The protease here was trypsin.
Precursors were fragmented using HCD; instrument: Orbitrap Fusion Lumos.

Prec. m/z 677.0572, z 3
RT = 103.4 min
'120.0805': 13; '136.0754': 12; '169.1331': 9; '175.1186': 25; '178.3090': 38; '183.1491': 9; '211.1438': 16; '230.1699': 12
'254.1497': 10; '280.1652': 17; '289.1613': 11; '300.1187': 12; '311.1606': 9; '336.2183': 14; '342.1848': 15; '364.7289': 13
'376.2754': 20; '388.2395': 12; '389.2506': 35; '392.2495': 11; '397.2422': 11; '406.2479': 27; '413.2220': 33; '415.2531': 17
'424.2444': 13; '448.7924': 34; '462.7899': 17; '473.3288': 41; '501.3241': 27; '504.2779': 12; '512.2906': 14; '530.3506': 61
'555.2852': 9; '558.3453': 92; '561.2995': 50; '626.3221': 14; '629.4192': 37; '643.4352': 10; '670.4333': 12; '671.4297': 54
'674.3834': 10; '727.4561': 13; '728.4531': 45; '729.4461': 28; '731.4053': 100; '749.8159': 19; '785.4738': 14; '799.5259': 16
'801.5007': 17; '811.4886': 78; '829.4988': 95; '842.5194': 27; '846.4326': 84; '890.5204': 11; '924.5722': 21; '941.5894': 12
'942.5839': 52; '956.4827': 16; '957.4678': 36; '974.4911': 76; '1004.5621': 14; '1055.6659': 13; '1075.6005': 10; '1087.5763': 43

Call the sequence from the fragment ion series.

In neutral form, the 3+ precursor at m/z 677.0572 has a mass of 2028.150 Da.

y ions in order from the C-terminus, measured from water plus a proton (19.018):
y1 175.1186: +156.1008 = R
y3 389.2506: +214.1320 = a gap (could be L/I + T, in either order)
y4 504.2779: +115.0273 = D
y5 561.2995: +57.0216 = G
y6 674.3834: +113.0839 = L/I
y7 731.4053: +57.0219 = G
y8 846.4326: +115.0273 = D
y9 974.4911: +128.0585 = Q
y10 1087.5763: +113.0852 = L/I
Gap between the last y ion and the whole peptide (MH+): 941.58 = an unread stretch

b ions, from the N-terminus, starting at a proton (1.007):
b2 388.2395: +387.2322 = a gap (could be A + S, or G + T, after taking off the terminal +229.16, in either order)
b3 501.3241: +113.0846 = L/I
b4 558.3453: +57.0212 = G
b5 671.4297: +113.0844 = L/I
b6 728.4531: +57.0234 = G
b7 829.4988: +101.0457 = T
b8 942.5839: +113.0851 = L/I
b9 1055.6659: +113.0820 = L/I

Together the steps give <387.2322>LGLGTLLQDGLGD<214.1320>R, with each open stretch written as its mass. L is written for L/I.

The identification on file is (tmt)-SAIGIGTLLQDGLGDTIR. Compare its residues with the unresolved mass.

387.2322 Da is (tmt)-SA, whose residues add up to 387.232.
214.1320 Da is TI, whose residues add up to 214.132.
Total: 2028.142 Da calculated, 2028.150 Da from the precursor.

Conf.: 99%
Labelled peaks: 175.1186 -> y1; 230.1699 -> intact tag; 388.2395 -> b2; 389.2506 -> y3; 473.3288 -> a3; 501.3241 -> b3; 504.2779 -> y4; 530.3506 -> a4; 558.3453 -> b4; 561.2995 -> y5; 643.4352 -> a5; 671.4297 -> b5; 674.3834 -> y6; 728.4531 -> b6; 731.4053 -> y7; 801.5007 -> a7; 811.4886 -> b7-H2O; 829.4988 -> b7; 846.4326 -> y8; 924.5722 -> b8-H2O; 942.5839 -> b8; 956.4827 -> y9-H2O; 957.4678 -> y9-NH3; 974.4911 -> y9; 1055.6659 -> b9; 1087.5763 -> y10